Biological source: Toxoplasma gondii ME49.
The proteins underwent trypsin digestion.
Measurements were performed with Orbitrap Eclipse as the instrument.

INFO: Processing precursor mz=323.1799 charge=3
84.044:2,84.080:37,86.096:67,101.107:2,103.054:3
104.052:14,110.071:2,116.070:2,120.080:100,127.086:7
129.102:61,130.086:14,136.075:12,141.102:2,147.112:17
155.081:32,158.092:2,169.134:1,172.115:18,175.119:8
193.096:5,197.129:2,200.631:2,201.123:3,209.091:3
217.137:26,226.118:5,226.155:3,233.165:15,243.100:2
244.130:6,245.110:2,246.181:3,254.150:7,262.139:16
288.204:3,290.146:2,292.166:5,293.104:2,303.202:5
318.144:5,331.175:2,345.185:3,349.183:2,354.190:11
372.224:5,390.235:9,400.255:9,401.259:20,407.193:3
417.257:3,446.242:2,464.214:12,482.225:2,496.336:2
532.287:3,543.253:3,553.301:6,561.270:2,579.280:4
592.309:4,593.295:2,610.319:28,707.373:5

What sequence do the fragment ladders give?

Precursor: m/z 323.1799; charge: 3+; neutral mass: 966.518 Da.

y-ion series, C-terminus onward, starting at 19.018 (water plus a proton):
y1 147.112: +128.094 = K
y2 262.139: +115.027 = D
y3 390.235: +128.096 = K
y4 553.301: +163.066 = Y
y5 610.319: +57.018 = G
y6 707.373: +97.054 = P
Between the last y ion and the whole peptide (MH+): 260.15 = maybe F + L/I; order not shown

From these steps alone: [260.15 Da]PGYKDK.

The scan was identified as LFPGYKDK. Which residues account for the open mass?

LF accounts for the 260.15 gap (calc. 260.152).
The whole peptide comes to 966.517 Da, against 966.518 measured.

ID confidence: secure, 99%
Fragment ions: 147.112 y1 | 262.139 y2 | 390.235 y3 | 553.301 y4 | 610.319 y5 | 707.373 y6 | 354.190 y6^2 | 129.102 y1-18 | 130.086 y1-17 | 244.130 y2-18 | 245.110 y2-17 | 372.224 y3-18 | 592.309 y5-18 | 593.295 y5-17 | 345.185 b6-17^2 | 233.165 a2 | 127.086 internal PG-28 | 155.081 internal PG | 292.166 internal YK | 318.144 internal PGY | 407.193 internal YKD | 446.242 internal PGYK | 464.214 internal GYKD | 561.270 internal PGYKD | 84.080 immonium K-17 | 86.096 immonium L/I | 101.107 immonium K | 120.080 immonium F | 136.075 immonium Y